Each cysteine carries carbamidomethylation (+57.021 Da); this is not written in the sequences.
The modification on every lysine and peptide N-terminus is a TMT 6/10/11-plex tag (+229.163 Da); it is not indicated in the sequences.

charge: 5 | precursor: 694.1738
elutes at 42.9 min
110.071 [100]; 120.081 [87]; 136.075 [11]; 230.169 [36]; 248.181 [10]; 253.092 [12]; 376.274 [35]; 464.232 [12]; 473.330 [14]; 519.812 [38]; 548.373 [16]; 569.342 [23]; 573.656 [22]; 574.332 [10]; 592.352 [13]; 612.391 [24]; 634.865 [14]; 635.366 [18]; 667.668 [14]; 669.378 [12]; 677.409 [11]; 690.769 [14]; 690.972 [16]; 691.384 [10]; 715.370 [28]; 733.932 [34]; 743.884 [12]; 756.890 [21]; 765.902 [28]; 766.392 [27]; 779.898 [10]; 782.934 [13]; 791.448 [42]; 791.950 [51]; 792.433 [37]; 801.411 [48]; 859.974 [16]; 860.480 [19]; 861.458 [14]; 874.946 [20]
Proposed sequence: none found
Neutral mass: 3465.833 Da

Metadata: Species: Homo sapiens. Experimental condition: material: vitreous humor. Proteins were cut into peptides with trypsin. Instrument: Orbitrap Exploris 480; fragmentation: HCD.